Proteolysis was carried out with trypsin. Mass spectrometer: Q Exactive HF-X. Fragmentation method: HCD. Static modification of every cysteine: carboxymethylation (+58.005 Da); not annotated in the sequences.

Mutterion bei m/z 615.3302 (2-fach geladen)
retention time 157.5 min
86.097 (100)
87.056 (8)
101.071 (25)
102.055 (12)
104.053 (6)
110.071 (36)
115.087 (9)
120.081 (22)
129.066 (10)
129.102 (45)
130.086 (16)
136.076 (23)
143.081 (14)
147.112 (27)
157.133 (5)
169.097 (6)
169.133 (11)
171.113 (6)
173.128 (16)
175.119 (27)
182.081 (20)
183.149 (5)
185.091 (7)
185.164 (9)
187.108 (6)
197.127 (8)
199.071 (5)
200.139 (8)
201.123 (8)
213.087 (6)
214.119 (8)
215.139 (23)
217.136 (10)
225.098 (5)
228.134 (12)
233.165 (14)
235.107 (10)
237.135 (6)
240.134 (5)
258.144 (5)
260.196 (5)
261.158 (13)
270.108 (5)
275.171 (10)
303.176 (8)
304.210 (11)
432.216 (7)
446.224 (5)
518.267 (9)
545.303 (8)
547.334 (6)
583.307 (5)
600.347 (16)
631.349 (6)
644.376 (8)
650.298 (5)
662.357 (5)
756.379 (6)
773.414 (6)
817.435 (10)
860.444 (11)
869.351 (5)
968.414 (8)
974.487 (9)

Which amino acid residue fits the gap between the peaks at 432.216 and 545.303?
Measured gap 113.087 versus residue mass 113.084: a match to leucine or isoleucine (L/I).

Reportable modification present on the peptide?
Negative.

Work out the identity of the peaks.
  175.119 y_1
  303.176 y_2
  432.216 y_3
  545.303 y_4
  644.376 y_5
  773.414 y_6
  860.444 y_7
  974.487 y_8
  143.081 b_2
  115.087 a_2
  86.097 Imm-L/I
  87.056 Imm-N
  101.071 Imm-Q
  102.055 Imm-E

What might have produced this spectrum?
AALNSEVLEQR
Posterior probability: 99%

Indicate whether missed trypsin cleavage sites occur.
It has none.